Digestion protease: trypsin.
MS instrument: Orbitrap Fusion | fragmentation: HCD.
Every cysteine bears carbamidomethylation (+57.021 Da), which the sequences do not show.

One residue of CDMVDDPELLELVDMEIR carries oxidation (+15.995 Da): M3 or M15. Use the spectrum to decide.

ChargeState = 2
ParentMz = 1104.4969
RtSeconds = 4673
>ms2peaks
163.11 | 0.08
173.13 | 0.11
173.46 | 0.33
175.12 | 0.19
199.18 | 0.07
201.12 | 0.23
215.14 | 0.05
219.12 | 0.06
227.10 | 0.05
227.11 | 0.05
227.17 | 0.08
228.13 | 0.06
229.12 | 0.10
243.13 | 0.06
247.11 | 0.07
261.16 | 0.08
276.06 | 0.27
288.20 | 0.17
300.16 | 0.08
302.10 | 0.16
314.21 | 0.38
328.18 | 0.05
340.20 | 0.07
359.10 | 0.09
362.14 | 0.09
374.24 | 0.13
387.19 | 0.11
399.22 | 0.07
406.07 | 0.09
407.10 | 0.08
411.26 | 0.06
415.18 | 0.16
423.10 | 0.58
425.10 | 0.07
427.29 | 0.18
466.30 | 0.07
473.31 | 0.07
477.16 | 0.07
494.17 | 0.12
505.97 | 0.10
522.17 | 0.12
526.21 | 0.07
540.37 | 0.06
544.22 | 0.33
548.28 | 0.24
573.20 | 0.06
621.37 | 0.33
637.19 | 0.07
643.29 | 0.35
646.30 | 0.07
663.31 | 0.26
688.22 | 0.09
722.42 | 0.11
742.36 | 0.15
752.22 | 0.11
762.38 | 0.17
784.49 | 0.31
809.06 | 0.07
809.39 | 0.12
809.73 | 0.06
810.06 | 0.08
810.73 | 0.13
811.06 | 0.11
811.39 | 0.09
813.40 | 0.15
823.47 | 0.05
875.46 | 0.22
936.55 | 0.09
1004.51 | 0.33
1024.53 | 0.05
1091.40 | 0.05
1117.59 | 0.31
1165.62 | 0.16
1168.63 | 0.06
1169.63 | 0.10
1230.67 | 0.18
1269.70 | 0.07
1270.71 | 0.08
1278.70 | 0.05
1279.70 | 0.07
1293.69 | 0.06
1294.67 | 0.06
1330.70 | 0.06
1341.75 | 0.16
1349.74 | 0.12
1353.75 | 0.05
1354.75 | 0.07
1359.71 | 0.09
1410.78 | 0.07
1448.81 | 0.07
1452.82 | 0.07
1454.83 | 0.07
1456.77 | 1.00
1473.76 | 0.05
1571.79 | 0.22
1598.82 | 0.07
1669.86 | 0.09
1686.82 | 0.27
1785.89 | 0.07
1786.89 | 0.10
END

Site: M3. Peptide: CDM[Oxidation]VDDPELLELVDMEIR. Ion(s) b3 at 423.10, y8 at 1004.51 and y12 at 1456.77: match for M3, no match for M15.

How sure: very high
Peaks accounted for:
1456.77  y12
423.10  b3
1004.51  y8
1117.59  y9
1686.82  y14
276.06  b2
663.31  y5
548.28  y4
875.46  y7
1571.79  y13
175.12  y1
1230.67  y10
762.38  y6
288.20  y2
522.17  b4
494.17  a4
752.22  b6
1786.89  y15 isotope
1359.71  y11
688.22  b6-CH4SO
359.10  b3-CH4SO
362.14  internal DM[Oxidation]V
477.16  internal DM[Oxidation]VD
637.19  b5
1785.89  y15
573.20  b5-CH4SO
328.18  internal LVD
1091.40  b9